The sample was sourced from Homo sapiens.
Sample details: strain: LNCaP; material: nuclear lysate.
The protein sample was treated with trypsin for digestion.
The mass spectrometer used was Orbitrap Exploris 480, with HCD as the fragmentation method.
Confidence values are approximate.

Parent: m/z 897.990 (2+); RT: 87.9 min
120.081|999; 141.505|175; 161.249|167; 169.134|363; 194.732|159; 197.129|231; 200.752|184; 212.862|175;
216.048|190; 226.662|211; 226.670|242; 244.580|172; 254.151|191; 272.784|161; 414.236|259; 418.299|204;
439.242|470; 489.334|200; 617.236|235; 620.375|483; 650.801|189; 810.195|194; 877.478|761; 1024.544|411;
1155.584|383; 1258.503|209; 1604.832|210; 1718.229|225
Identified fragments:
414.236,y5
418.299,b1 +[TMTpro]-L
489.334,b2 +A
620.375,b3 +M
877.478,b5 +QE
1024.544,b6 +F
1155.584,b7 +M
169.134,int(PV-CO)
197.129,int(PV)
254.151,int(PVG)
120.081,F immonium
Hits:
- [TMTpro]-LAMQEFMILPVGAA (99%)
Theoretical neutral mass: 1793.9744 Da
Matched intensity: 56%
Bond coverage: 7 of 13
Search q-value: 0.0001
From protein: Alpha-enolase (ENO1, P06733)
Position in protein: 163-176
Species: Homo sapiens
Neutral mass: 1793.965 Da